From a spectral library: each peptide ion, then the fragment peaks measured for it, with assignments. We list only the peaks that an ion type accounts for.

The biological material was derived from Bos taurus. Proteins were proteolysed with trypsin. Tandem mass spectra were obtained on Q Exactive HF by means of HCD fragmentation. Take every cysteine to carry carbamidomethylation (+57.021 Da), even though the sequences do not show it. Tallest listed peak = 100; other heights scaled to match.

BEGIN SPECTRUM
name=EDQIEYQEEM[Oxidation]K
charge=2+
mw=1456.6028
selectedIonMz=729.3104
227.06, 22.20 [b2-H2O] / 244.09, 31.53 [int(DQ)] / 294.15, 28.65 [y2] / 355.12, 100.00 [b3-H2O] / 373.13, 38.78 [b3]
468.21, 34.36 [b4-H2O] / 552.23, 38.08 [y4] / 843.35, 49.72 [y6] / 908.40, 44.52 [y7-CH4SO] / 972.40, 56.02 [y7]
END SPECTRUM
ID confidence: very high

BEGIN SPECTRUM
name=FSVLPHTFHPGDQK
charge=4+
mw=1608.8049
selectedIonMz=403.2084
147.11, 32.05 [y1] / 207.11, 58.59 [a2] / 257.16, 47.98 [y2-H2O] / 258.14, 67.21 [y2-NH3] / 270.11, 40.60 [int(PGD)]
272.64, 37.37 [y5²⁺] / 275.17, 54.95 [y2] / 388.52, 20.89 [y10³⁺] / 388.86, 23.69 [y10³⁺ 13C] / 447.22, 20.40 [y4]
465.23, 21.86 [y8²⁺] / 524.75, 36.75 [y9-H2O²⁺] / 533.76, 50.87 [y9²⁺] / 544.27, 100.00 [y5] / 582.28, 87.31 [y10²⁺]
929.45, 35.47 [y8]
END SPECTRUM
ID confidence: very high

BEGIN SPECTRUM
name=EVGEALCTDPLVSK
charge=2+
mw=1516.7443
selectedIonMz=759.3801
147.11, 53.44 [y1] / 201.12, 49.40 [a2] / 234.14, 44.75 [y2] / 258.14, 50.29 [a3] / 286.14, 26.93 [b3]
397.17, 27.17 [b4-H2O] / 468.21, 35.50 [b5-H2O] / 543.35, 80.35 [y5] / 919.46, 100.00 [y8] / 1032.54, 51.68 [y9]
1103.57, 59.12 [y10] / 1289.64, 35.37 [y12]
END SPECTRUM
ID confidence: very high